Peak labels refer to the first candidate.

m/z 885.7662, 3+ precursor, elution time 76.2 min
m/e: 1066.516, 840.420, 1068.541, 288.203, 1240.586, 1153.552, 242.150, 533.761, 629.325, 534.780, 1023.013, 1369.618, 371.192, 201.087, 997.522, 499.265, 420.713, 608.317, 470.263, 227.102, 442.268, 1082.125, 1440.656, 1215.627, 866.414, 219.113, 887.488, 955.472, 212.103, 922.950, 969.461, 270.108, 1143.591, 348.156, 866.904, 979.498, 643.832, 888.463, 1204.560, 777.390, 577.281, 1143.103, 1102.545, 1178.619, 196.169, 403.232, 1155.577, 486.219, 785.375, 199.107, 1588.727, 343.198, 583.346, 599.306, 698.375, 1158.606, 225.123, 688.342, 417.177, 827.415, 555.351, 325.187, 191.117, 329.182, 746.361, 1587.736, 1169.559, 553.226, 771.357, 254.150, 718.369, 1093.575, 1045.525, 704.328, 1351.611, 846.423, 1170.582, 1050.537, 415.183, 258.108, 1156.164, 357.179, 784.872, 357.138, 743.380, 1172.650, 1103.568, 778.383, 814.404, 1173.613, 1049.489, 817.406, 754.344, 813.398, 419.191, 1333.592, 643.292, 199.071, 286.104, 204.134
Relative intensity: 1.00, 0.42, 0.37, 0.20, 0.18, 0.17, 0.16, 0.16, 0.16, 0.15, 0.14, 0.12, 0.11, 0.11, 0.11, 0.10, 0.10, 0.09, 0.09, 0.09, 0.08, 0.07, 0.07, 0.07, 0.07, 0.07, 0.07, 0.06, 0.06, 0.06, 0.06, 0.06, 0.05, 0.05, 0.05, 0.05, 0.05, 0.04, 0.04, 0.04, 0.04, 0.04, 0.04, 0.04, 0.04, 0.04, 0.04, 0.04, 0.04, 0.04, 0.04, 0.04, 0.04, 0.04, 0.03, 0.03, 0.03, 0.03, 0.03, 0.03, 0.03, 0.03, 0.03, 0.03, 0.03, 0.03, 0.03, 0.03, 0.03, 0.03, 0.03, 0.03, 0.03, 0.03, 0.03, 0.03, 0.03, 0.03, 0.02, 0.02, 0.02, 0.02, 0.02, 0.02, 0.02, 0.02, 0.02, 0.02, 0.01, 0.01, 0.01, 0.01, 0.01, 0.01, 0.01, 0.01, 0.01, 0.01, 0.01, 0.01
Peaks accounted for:
* 288.203 = y2
* 403.232 = y3
* 629.325 = y5
* 840.420 = y7
* 420.713 = y7++
* 969.461 = y8
* 1066.516 = y9
* 533.761 = y9++
* 1153.552 = y10
* 577.281 = y10++
* 1240.586 = y11
* 1369.618 = y12
* 1440.656 = y13
* 1587.736 = y14
* 242.150 = b2
* 371.192 = b3
* 470.263 = b4
* 583.346 = b5
* 698.375 = b6
* 813.398 = b7
* 997.522 = b9
* 1215.627 = b11
* 1049.489 = y9-NH3
* 1351.611 = y12-H2O
* 225.123 = b2-NH3
* 866.414 = b8-H2O
* 979.498 = b9-H2O
* 1050.537 = b10-H2O
* 343.198 = a3
* 442.268 = a4
* 555.351 = a5
* 191.117 = int. AF-CO
* 199.107 = int. PE-CO
* 201.087 = int. AE
* 212.103 = int. PN
* 219.113 = int. AF
* 227.102 = int. PE
* 258.108 = int. QE
* 348.156 = int. FAE
* 357.179 = int. QEV
* 415.183 = int. IDDA
* 419.191 = int. AFAE
* 553.226 = int. PNPED
* 1588.727 = y14 isotope
Peptide call: IQEVIDDALAFAESSPEPNPEDLR 0.99
Molecular formula: C115H179N29O43
Precursor error: +2.1 ppm
Backbone bonds with an ion: 18 of 23
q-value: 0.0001
Species: Synechocystis sp.
Neutral mass: 2654.277 Da
Order not fixed by the main ion series: I1-Q2, A8-L9, P18-N19, P20-E21, L23-R24

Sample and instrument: Origin (species): Synechocystis sp. PCC 6803 substr. GT-S. Recorded for this sample: treatment: BS3 chemical cross-linking. The protease used was trypsin. The mass spectrometer used for acquisition was Q Exactive HF.